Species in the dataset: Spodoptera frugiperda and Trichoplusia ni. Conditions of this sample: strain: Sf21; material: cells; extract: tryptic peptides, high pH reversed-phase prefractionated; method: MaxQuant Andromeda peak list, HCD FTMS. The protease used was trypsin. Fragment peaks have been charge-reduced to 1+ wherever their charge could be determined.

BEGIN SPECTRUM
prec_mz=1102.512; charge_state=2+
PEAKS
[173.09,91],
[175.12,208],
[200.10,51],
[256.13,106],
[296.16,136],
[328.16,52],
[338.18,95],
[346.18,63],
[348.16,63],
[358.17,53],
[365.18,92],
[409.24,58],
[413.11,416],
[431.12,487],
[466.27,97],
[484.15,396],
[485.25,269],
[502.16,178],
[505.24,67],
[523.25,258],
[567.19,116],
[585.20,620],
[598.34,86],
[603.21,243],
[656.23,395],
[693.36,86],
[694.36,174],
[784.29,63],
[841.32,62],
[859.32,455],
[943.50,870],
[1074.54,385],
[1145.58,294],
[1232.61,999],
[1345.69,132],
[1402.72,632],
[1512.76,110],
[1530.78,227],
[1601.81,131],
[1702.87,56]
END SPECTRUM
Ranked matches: {"C[Pyro-carbamidomethyl]ADTATAQGISAMPTFIFYR": "70%", "anything else": "30%"}
Fragment ions: y10 at 1232.61; y7 at 943.50; y12 at 1402.72; b6-H2O at 585.20; b4 at 431.12; b9 at 859.32; b4-H2O at 413.11; b5-H2O at 484.15; b7-H2O at 656.23; y8 at 1074.54; y9 at 1145.58; y3 at 485.25; b6 at 603.21; y13 at 1530.78; y1 at 175.12; b5 at 502.16; y11 at 1345.69; y14 at 1601.81; y13-H2O at 1512.76; y2 at 338.18; int(TA) at 173.09; y4 at 598.34; int(PTF) at 346.18; b8-H2O at 784.29; b9-H2O at 841.32; y15 at 1702.87; int(TAQG) at 358.17; int(PTF-H2O) at 328.16; int(AQ) at 200.10